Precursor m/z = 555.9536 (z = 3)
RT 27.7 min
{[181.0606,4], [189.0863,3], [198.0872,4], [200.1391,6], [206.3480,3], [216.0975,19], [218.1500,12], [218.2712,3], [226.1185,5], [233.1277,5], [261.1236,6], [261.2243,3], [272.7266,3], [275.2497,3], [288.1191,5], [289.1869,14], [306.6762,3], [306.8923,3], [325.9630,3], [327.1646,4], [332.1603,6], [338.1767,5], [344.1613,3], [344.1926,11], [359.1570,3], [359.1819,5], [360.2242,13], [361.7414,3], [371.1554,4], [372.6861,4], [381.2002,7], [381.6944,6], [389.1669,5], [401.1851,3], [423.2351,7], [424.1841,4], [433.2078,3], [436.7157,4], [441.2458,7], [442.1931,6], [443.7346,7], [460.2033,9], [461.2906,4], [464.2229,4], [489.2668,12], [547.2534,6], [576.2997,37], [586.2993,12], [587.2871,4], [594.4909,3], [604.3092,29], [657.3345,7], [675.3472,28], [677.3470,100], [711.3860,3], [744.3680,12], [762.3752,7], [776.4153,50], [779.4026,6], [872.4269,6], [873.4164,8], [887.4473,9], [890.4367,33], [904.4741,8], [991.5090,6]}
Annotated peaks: 218.1500: y2, 289.1869: y3, 360.2242: y4, 489.2668: y5, 576.2997: y6, 677.3470: y7, 776.4153: y8, 904.4741: y9, 991.5090: y10, 344.1926: b3, 441.2458: b4, 604.3092: b5, 675.3472: b6, 338.1767: b6++, 762.3752: b7, 381.6944: b7++, 890.4367: b8, 200.1391: y2-H2O, 887.4473: y9-NH3, 443.7346: y9-H2O++, 226.1185: b2-NH3, 327.1646: b3-NH3, 423.2351: b4-H2O, 586.2993: b5-H2O, 587.2871: b5-NH3, 657.3345: b6-H2O, 744.3680: b7-H2O, 372.6861: b7-H2O++, 872.4269: b8-H2O, 873.4164: b8-NH3, 436.7157: b8-H2O++, 189.0863: int TS, 198.0872: int NT-H2O, 216.0975: int NT, 233.1277: int PY-CO, 261.1236: int PY, 288.1191: int SEA, 332.1603: int PYA, 359.1570: int SEAA, 389.1669: int TSEA, 433.2078: int TPYA, 547.2534: int PYASQ
Assignment: KNTPYASQVTSEAAAK (secure, 99%)
Calculated mass: 1664.8370 Da
Precursor error: +1.2 ppm
Matched intensity: 86%
Cleavages seen: 12 of 15
Neutral mass: 1664.839 Da
Residues the ladder does not order: K1-T3, A15-K16

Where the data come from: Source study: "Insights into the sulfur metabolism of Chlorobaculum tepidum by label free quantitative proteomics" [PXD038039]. The sample was sourced from Chlorobaculum tepidum TLS. Experimental condition: material: extracellular sulfur globules; time: 40 hours post incubation. Digestion enzyme: trypsin. Peptides were fragmented with HCD.